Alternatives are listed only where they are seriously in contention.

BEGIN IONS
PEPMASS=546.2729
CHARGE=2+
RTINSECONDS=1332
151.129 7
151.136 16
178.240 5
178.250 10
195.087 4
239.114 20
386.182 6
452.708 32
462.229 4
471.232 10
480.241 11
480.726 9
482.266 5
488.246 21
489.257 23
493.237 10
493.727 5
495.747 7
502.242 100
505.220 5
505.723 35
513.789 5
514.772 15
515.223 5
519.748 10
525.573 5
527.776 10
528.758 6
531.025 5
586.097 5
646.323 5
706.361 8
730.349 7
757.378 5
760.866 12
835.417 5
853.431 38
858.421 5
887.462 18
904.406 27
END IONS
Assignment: THFESKTEL
Conf.: 0.99
Modifications: none
Elemental formula: C48H74N12O17
Precursor error: +1.6 ppm
Bonds covered: 6 of 8
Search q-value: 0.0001
Protein's organism: Homo sapiens
Measured neutral mass: 1090.531 Da
Order taken from the database: S5-K6, T7-E8
Ions assigned: 853.431: y7, 239.114: b2, 480.726: b8++, 706.361: y6, 495.747: y8++, 730.349: b6, 386.182: b3, 515.223: b4, 835.417: y7-H2O

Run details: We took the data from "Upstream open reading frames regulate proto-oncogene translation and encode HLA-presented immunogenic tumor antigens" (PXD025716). Material from Homo sapiens was analysed. Sample conditions: material: CD34-enriched hematopoietic progenitor cells from mobilized blood; clinical group: benign (no hematological malignancy); extract: HLA class I peptides (W6/32 immunoaffinity); method: nano-LC-MS/MS, Orbitrap Fusion Lumos, CID, positive. Proteolytic digestion was not part of the sample preparation. Frag. method: CID.